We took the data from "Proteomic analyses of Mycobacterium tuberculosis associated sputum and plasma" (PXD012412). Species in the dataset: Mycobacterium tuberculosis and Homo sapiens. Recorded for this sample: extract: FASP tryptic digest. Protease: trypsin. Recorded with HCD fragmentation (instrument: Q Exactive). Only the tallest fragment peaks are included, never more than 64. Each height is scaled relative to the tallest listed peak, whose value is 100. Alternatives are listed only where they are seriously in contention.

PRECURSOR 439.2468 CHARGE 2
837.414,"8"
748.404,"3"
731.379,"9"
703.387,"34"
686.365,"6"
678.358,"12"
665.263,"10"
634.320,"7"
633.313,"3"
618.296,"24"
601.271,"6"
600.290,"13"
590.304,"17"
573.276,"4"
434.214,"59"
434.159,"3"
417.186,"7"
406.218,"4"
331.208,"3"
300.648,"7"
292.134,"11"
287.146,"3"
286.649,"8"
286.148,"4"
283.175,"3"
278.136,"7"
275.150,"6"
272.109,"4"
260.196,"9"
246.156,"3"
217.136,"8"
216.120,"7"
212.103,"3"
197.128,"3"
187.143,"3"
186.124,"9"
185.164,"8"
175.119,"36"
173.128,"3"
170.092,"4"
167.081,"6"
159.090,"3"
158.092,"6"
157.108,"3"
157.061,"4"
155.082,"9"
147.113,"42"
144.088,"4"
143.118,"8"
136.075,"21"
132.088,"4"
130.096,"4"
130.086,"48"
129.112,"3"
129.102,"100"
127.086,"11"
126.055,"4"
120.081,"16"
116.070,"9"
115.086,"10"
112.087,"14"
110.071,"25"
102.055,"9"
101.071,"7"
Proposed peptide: RYNPSLK
Reliability: leaning
Precursor neutral mass: 876.479 Da
Assignments: y_1 (147.113) | y_2 (260.196) | b_3 (434.214) | b_5 (618.296) | b_6 (731.379) | y_1-18 (129.102) | y_1-17 (130.086) | b_3-17 (417.186) | b_5-18 (600.290) | b_5-17 (601.271) | b_5-18^2+ (300.648) | a_1 (129.112) | a_3 (406.218) | a_5 (590.304) | a_6 (703.387) | R-17 immonium (112.087) | Y immonium (136.075)